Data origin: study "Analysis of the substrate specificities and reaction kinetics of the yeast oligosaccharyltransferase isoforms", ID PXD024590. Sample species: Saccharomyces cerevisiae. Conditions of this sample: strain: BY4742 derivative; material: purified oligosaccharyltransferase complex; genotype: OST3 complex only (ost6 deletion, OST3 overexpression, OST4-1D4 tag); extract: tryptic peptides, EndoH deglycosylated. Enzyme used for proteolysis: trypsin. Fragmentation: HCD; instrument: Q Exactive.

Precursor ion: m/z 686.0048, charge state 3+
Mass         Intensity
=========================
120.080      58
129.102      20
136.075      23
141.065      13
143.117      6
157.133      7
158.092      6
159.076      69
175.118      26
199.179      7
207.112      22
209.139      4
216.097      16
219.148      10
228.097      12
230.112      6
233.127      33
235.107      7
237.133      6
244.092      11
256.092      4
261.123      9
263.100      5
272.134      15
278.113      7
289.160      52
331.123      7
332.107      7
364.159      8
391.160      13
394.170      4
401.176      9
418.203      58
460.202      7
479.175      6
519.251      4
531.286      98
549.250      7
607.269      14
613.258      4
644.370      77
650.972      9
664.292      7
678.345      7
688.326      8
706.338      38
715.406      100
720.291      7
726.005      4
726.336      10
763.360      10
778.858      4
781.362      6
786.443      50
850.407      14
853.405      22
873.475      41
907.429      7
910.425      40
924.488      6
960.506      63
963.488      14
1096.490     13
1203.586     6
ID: KSEDFVFGE(+57.02)SSAALLENR
Assignment confidence: 90%
Competing matches: nothing close
Modified residues: carbamidomethylation on E9; Chemical formula: C89H138N24O32; Explained intensity: 78%; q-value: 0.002; From protein: Dolichyl-diphosphooligosaccharide--protein glycosyltransferase subunit WBP1 (WBP1, P33767)
Labelled peaks:
120.080: imm. F
141.065: SA-H2O internal
158.092: y1-NH3
159.076: SA internal
175.118: y1
216.097: GE(+57.02)-CO internal
230.112: SAA internal
235.107: DF-CO internal
244.092: GE(+57.02) internal
263.100: DF internal
272.134: y2-NH3
289.160: y2
331.123: GE(+57.02)S internal
332.107: SED internal
391.160: FGE(+57.02) internal
401.176: y3-NH3
418.203: y3
460.202: b4
479.175: SEDF internal
531.286: y4
607.269: b5
644.370: y5
678.345: a6
688.326: b6-H2O
706.338: b6
715.406: y6
763.360: b14^2+
786.443: y7
853.405: b7
873.475: y8
910.425: b8
960.506: y9
1096.490: b9
1203.586: y11